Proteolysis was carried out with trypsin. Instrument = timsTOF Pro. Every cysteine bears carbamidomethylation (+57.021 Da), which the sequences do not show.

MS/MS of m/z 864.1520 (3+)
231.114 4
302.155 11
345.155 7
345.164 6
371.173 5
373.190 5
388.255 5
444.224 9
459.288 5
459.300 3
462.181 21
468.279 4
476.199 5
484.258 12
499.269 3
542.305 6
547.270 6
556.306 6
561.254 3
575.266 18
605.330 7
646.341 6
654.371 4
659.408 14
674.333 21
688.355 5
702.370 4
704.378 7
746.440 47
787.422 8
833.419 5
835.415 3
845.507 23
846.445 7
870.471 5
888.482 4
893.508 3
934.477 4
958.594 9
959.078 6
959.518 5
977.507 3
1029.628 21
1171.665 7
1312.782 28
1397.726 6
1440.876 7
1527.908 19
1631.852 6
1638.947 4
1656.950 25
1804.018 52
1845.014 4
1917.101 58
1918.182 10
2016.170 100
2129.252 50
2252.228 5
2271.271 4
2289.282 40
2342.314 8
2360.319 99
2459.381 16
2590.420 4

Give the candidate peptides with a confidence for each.
- MVACIVLFESKPSVALVSSLAGALK [near certain]

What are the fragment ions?
231.114 = b2, 302.155 = b3, 373.190 = internal CIV, 388.255 = y4, 444.224 = internal VACI, 459.288 = y5, 462.181 = b4, 468.279 = internal PSVAL, 547.270 = a5, 575.266 = b5, 646.341 = a6, 659.408 = y7, 674.333 = b6, 688.355 = b12^2+, 746.440 = y8, 787.422 = b7, 845.507 = y9, 893.508 = y18-H2O^2+, 958.594 = y10, 1029.628 = y11, 1171.665 = y23-H2O^2+, 1312.782 = y14, 1440.876 = y15, 1527.908 = y16, 1638.947 = y17-H2O, 1656.950 = y17, 1804.018 = y18, 1845.014 = b17, 1917.101 = y19, 2016.170 = y20, 2129.252 = y21, 2271.271 = y22-H2O, 2289.282 = y22, 2342.314 = y23-H2O, 2360.319 = y23, 2459.381 = y24, 2590.420 = precursor